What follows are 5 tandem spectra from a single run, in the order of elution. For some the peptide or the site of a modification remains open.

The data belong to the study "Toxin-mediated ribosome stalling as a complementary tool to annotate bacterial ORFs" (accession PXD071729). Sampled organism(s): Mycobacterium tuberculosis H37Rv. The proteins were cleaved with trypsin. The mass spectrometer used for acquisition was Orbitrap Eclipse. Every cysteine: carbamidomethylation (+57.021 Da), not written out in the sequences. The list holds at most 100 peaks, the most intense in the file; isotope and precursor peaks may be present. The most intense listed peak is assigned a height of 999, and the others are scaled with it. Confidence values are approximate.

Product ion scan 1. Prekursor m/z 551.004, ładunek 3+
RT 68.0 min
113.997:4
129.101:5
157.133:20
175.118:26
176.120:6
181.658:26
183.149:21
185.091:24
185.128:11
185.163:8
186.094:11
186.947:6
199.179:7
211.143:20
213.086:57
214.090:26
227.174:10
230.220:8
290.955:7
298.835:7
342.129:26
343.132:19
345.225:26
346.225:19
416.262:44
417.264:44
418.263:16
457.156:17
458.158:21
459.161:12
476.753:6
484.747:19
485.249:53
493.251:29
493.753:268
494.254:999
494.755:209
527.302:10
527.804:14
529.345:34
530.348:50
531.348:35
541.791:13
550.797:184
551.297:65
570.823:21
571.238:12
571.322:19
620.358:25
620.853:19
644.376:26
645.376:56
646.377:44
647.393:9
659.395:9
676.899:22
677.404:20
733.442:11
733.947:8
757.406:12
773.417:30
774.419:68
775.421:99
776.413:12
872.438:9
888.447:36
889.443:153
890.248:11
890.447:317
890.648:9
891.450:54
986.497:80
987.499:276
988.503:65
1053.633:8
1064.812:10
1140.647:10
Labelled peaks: nothing assigned
Best candidate: none found
Seems to contain ions of: IPDEDLAGLR/2 at m/z 549.79, with 175.12: y1, 211.14: b2, 345.23: y3, 416.26: y4, 529.35: y5, 644.38: y6, 773.42: y7, 888.45: y8

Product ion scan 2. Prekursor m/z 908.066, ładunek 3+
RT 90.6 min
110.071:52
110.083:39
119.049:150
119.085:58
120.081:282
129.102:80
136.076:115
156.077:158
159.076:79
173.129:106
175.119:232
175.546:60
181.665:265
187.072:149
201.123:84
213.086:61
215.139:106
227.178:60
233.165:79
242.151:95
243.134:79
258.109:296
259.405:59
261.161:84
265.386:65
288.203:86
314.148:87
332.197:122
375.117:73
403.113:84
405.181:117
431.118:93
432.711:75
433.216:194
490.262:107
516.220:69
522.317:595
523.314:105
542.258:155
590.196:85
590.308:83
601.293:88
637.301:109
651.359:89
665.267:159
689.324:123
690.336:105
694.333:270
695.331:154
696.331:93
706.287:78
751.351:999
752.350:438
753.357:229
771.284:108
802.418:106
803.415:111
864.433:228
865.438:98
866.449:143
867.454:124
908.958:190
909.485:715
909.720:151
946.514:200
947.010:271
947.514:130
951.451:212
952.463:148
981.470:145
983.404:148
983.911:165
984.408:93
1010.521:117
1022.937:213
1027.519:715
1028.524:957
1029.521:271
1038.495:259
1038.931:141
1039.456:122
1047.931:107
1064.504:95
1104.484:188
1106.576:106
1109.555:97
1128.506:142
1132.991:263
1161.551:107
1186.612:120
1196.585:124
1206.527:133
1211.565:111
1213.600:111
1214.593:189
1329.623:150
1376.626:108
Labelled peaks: nothing assigned
Best candidate: no peptide assigned
Seems to contain ions of: GEAFLLQGGDCAETFM(ox)DNTEPHIR/3 at m/z 908.74, with 175.12: y1, 187.07: b2, 258.11: b3, 288.20: y2, 522.32: y4, 651.36: y5, 866.45: y7, 981.47: y8, 1128.51: y9, 1376.63: y11

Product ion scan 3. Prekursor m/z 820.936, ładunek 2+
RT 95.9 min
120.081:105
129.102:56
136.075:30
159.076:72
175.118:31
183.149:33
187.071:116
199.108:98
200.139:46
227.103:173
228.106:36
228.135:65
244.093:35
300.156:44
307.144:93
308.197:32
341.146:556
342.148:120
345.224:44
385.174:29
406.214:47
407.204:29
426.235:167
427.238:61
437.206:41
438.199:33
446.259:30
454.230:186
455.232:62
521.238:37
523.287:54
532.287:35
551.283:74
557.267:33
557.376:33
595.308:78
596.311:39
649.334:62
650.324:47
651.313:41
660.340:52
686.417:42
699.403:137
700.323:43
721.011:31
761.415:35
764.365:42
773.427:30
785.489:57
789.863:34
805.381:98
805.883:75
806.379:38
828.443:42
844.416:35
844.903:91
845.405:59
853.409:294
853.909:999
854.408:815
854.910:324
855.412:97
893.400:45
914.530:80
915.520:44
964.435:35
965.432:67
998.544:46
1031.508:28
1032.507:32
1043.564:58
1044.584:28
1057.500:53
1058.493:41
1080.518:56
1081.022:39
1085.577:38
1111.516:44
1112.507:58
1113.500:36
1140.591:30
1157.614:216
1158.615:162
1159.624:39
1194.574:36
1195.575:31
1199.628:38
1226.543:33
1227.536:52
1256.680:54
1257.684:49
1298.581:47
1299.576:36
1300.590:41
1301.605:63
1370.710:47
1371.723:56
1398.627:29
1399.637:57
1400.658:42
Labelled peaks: nothing assigned
Best candidate: none found
Seems to contain ions of: DAIPENLPPLTADFAEDKDVCK/3 at m/z 820.07, with 187.07: b2, 300.16: b3, 307.14: y2, 406.21: y3, 521.24: y4, 649.33: y5, 764.37: y6, 893.40: y7, 964.44: y8, 1111.52: y9, 1226.54: y10, 1398.63: y12

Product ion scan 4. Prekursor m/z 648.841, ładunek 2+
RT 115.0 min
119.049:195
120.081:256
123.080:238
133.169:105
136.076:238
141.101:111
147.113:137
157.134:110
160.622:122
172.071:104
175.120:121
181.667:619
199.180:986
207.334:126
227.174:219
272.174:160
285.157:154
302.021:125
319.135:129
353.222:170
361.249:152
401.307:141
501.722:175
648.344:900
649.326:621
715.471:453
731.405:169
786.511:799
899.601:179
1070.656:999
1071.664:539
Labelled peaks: nothing assigned
Best candidate: no confident match

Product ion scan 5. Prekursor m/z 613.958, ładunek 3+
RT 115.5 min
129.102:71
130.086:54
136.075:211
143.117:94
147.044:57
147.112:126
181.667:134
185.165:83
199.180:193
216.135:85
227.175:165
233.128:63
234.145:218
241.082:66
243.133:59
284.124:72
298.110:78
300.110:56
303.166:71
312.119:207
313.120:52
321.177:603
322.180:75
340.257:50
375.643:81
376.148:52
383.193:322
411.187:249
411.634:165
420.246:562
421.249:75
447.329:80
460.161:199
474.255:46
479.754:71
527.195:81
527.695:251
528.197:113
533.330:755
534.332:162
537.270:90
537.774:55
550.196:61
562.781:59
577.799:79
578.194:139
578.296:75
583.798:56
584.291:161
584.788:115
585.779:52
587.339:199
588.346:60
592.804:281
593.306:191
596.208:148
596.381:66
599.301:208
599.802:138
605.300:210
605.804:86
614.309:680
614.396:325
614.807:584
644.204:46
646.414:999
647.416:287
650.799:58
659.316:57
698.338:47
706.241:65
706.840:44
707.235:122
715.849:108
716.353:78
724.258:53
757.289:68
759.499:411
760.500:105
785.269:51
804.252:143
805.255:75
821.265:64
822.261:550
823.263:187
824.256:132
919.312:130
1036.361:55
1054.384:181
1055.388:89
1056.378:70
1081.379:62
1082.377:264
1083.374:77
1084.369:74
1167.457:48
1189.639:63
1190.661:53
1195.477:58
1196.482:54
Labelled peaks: nothing assigned
Best candidate: no peptide assigned